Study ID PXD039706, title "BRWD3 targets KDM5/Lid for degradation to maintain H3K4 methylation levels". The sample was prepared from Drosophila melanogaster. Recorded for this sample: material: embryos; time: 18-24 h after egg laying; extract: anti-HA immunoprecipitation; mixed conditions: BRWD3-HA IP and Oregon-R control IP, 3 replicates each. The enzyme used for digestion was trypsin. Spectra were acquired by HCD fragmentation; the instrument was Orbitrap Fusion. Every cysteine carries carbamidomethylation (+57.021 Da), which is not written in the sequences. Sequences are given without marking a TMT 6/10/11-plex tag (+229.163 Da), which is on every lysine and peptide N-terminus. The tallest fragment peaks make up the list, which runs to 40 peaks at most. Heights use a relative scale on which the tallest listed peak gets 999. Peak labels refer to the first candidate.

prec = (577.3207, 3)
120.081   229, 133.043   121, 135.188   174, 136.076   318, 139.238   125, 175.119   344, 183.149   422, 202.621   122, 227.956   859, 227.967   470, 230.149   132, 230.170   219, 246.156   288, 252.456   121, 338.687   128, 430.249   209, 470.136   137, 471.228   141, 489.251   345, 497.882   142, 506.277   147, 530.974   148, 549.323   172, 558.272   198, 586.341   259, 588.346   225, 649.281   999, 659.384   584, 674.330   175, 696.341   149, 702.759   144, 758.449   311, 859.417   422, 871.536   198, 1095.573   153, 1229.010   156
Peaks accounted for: 175.119 [y1], 246.156 [y2], 588.346 [y6], 659.384 [y7], 758.449 [y8], 871.536 [y9], 489.251 [b3], 649.281 [b4], 859.417 [b6], 133.043 [imm. C(cam)], 230.170 [tag ion]
Possible peptides:
1. SGDCPILVATAVAAR (99%)
Cleavages seen: 8 of 14
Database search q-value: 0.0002
Precursor neutral mass: 1728.940 Da
Residues the ladder does not order: S1-D3, P5-I6, T10-A13